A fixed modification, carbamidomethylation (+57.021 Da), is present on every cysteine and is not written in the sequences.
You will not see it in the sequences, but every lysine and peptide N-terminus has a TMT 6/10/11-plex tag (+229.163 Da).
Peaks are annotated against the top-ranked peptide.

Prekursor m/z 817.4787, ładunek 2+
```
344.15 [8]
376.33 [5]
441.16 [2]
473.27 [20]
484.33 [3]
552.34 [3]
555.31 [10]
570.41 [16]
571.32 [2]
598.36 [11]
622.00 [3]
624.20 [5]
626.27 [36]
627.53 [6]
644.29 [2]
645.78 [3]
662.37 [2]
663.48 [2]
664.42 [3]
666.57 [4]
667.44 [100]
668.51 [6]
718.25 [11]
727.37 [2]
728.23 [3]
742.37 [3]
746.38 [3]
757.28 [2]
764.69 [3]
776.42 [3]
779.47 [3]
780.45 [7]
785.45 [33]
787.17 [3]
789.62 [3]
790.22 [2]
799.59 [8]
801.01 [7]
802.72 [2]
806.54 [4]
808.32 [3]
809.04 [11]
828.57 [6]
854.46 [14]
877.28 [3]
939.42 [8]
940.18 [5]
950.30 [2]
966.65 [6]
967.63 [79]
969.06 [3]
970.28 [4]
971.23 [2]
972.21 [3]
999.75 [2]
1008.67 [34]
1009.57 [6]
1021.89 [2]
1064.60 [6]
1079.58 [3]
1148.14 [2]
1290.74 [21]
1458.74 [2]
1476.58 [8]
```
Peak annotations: 667.44 (y4), 967.63 (b7), 626.27 (b4), 1008.67 (y7), 1290.74 (y10), 473.27 (y2), 570.41 (y3), 854.46 (b6), 598.36 (a4), 555.31 (b3), 344.15 (b1), 780.45 (y5), 1064.60 (b8), 668.51 (y4+i), 1009.57 (y7+i), 376.33 (y1), 1079.58 (y8), 552.34 (y3-H2O), 571.32 (y3+i), 441.16 (b2)
Assignment: NPNAPMLPPPK
Confidence in the match: confident, 99%
Modified residues: only the fixed ones
Molecular formula: C69[13C]8H126N16[15N]2O18S
Precursor error: +0.1 ppm
Backbone bonds with an ion: 9 of 10
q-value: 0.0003
Observed mass: 1632.943 Da
Order not fixed by the main ion series: P5-M6

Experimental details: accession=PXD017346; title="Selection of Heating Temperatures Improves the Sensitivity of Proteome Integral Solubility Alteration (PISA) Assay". The sample material stems from Homo sapiens. Recorded for this sample: material: cell line lysate. Protein cleavage by trypsin. Spectra were acquired by CID fragmentation; the instrument was Orbitrap Fusion. Low-resolution MS/MS; allow 0.5 m/z on fragment masses.